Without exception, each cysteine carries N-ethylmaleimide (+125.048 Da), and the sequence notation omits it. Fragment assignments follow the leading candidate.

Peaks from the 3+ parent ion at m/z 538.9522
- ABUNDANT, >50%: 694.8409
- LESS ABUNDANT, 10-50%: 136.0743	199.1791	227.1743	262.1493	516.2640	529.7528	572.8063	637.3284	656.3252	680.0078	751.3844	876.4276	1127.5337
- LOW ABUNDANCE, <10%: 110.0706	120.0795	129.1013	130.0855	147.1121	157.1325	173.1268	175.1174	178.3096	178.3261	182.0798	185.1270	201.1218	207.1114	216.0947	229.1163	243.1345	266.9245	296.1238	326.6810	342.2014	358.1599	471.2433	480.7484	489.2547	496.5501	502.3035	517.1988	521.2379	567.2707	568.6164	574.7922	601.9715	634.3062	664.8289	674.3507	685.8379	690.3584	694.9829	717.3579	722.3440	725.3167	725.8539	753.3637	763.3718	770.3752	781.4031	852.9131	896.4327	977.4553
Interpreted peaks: 157.1325 internal LA-CO | 175.1174 y(1) | 185.1270 internal LA | 199.1791 a(2) | 201.1218 internal LD-CO | 227.1743 b(2) | 229.1163 internal LD | 243.1345 internal EL | 262.1493 y(2) | 342.2014 b(3) | 358.1599 internal LDE | 471.2433 b(4) | 480.7484 y(9) 2+ | 516.2640 y(10) 2+ | 572.8063 y(11) 2+ | 637.3284 y(12) 2+ | 685.8379 y(13)-H2O 2+ | 694.8409 y(13) 2+ | 717.3579 y(7) | 751.3844 y(14) 2+
Candidates, best first:
* ILDELASRPGSVDSR (secure)
Explained intensity: 55%
Bond coverage: 9 of 14
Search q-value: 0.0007
Observed mass: 1613.835 Da
Order not fixed by the main ion series: S7-R8, P9-D13

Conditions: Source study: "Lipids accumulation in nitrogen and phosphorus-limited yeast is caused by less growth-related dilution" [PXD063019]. Organisms in this study: Yarrowia lipolytica and Rhodotorula toruloides. For digestion, trypsin was used. Fragmentation method: HCD.